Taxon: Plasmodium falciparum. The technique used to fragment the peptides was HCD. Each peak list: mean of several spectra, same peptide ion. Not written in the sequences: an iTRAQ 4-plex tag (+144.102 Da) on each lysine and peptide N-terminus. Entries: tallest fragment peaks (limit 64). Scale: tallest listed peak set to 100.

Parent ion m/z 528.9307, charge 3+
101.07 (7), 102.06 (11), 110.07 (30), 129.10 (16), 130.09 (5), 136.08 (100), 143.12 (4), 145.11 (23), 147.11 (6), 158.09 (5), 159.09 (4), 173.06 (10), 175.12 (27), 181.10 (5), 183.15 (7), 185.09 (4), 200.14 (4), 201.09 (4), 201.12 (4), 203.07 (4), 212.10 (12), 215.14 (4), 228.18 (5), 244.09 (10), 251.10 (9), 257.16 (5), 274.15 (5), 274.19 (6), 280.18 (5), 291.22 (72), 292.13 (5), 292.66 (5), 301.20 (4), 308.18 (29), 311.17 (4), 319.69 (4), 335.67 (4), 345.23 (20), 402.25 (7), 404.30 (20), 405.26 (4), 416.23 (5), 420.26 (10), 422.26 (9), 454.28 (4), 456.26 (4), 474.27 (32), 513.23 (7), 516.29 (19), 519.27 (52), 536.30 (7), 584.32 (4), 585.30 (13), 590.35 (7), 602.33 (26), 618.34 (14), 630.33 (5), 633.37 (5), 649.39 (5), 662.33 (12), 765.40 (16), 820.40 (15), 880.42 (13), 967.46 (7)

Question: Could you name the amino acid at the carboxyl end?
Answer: It is arginine (R).

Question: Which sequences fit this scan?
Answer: YPNVSDYQEAVR, very high, 99%

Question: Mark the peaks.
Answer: y1 (175.12), y2 (274.19), y3 (345.23), y4 (474.27), y5 (602.33), y6 (765.40), y7 (880.42), y8 (967.46), b1 (308.18), b3 (519.27), b4 (618.34), b6 (820.40), y1-NH3 (158.09), y2-NH3 (257.16), y4-H2O (456.26), y5-H2O (584.32), y5-NH3 (585.30), y5-H2O++ (292.66), a1 (280.18), a4 (590.35), internal-EA (201.09), internal-SD (203.07), internal-PN (212.10), internal-YQ (292.13), internal-PNV (311.17), internal-PNVSD (513.23), Q immonium (101.07), E immonium (102.06), Y immonium (136.08), cleaved tag (145.11)

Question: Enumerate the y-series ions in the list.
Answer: y1, y2, y3, y4, y5, y6, y7 and y8.

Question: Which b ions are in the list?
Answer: b1, b3, b4 and b6.